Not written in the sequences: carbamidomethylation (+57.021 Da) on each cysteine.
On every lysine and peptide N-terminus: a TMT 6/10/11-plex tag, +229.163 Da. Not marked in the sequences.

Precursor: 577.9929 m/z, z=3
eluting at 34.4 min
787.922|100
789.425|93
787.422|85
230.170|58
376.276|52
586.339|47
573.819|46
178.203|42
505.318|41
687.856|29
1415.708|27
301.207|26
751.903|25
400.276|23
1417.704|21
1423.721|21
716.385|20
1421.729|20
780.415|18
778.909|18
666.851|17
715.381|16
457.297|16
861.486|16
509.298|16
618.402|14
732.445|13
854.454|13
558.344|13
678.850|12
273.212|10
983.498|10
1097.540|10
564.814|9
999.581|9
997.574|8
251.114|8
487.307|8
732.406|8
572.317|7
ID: AVGEERENLEK (prob. 99%)
Mass error: +0.0 ppm
Intensity explained: 50%
Bond coverage: 10 of 10
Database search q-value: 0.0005
Source protein: Coiled-coil domain-containing protein 91 (Ccdc91, Q9D8L5)
Location: 322-332
Observed mass: 1730.957 Da
Order taken from the database: none
Fragment annotation:
| m/z | ion |
|---|---|
| 376.276 | y1 |
| 505.318 | y2 |
| 618.402 | y3 |
| 732.445 | y4 |
| 861.486 | y5 |
| 509.298 | y6++ |
| 573.819 | y7++ |
| 666.851 | y9++ |
| 716.385 | y10++ |
| 301.207 | b1 |
| 400.276 | b2 |
| 457.297 | b3 |
| 586.339 | b4 |
| 715.381 | b5 |
| 678.850 | b10++ |
| 487.307 | y2-H2O |
| 999.581 | y6-H2O |
| 564.814 | y7-H2O++ |
| 854.454 | b6-NH3 |
| 983.498 | b7-NH3 |
| 1097.540 | b8-NH3 |
| 273.212 | a1 |
| 558.344 | a4 |
| 572.317 | prec-NH3+++ |
| 230.170 | tag ion |

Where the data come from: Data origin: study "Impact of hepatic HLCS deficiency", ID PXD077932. Organism(s): Mus musculus. Experimental condition: run type: fraction series; material: liver; genotype: Hlcs floxed; time: 24 h fasted; tmt mix: eGFP-injected control and iCre-injected Hlcs liver knockout; fraction: 22. The enzyme used for digestion was trypsin. Instrument: Orbitrap Fusion Lumos, HCD.